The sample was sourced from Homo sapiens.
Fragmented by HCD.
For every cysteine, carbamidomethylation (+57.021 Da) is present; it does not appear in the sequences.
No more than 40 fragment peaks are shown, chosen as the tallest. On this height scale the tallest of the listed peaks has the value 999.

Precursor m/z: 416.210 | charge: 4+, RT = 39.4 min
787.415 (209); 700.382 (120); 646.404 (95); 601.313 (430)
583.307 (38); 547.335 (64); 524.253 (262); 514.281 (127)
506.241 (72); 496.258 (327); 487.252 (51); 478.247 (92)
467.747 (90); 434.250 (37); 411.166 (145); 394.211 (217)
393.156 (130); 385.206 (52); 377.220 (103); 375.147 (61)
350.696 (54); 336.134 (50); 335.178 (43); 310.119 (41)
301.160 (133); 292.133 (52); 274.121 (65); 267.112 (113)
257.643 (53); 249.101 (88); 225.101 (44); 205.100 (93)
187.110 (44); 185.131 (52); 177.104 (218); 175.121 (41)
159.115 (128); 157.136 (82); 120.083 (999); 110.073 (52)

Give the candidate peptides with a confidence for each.
EHSGIFGFSVSHTTR 0.99

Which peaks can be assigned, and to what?
mz,ion
120.083,F immonium
601.313,y5
496.258,y9²⁺
524.253,b5
177.104,int(FG-CO)
394.211,y7²⁺
787.415,y7
411.166,b4
301.160,y5²⁺
393.156,b4-H2O
159.115,int(SV-CO)
514.281,y4
700.382,y6
267.112,b2
377.220,y3
205.100,int(FG)
467.747,y8²⁺
249.101,b2-H2O
506.241,b5-H2O
274.121,int(GFS-H2O)
350.696,y6²⁺
257.643,y4²⁺
292.133,int(GFS)
110.073,H immonium
385.206,y7-H2O²⁺
487.252,y9-H2O²⁺
336.134,b3-H2O
225.101,int(HS)
187.110,int(SV)
175.121,y1
583.307,y5-H2O